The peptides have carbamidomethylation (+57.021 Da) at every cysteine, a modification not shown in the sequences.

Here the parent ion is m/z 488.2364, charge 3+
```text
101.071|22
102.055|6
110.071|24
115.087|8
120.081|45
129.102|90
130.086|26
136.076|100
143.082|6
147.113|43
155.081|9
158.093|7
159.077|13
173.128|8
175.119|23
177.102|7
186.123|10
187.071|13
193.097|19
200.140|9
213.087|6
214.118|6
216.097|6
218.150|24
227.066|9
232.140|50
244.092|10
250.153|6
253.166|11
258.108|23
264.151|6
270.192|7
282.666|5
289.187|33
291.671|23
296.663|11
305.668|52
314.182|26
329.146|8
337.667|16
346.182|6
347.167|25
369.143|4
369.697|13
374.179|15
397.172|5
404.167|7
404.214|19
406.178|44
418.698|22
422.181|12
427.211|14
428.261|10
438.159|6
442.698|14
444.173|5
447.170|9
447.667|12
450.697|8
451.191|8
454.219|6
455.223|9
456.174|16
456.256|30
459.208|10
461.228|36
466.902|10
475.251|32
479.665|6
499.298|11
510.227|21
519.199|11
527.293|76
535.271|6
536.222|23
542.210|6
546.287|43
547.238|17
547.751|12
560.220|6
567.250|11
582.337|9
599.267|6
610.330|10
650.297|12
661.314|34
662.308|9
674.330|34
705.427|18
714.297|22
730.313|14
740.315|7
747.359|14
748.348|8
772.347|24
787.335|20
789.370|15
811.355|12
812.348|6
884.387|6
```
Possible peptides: {"LRGEAM(ox)QDAADAAK": 0.99}
Calculated mass: 1461.6882 Da | Backbone bonds with an ion: 11 of 13 | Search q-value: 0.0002 | Neutral mass: 1461.687 Da
Explained peaks: {"y1-H2O": 129.102, "b5": 527.293, "y1": 147.113, "y6": 546.287, "b6": 674.330, "y7": 661.314, "y3": 289.187, "y5": 475.251, "b4": 456.256, "y1-NH3": 130.086, "y2": 218.150, "y8-NH3": 772.347, "GEA internal": 258.108, "immonium Q": 101.071, "y4": 404.214, "b6++": 337.667, "y8": 789.370, "b2-NH3": 253.166, "a5": 499.298, "a4": 428.261, "prec-CH4SO+++": 466.902, "b6-CH4SO": 610.330, "b8++": 459.208, "y2-H2O": 200.140, "AADA internal": 329.146, "b8-NH3++": 450.697, "b2": 270.192, "immonium E": 102.055, "b5++": 264.151}

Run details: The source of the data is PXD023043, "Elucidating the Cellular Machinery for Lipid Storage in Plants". The biological material was derived from Nicotiana benthamiana. Conditions of this sample: material: leaf GFP affinity capture eluate; extract: GFP-Trap pull-down, in-gel trypsin digest. The digesting enzyme was trypsin. Acquisition instrument: Q Exactive.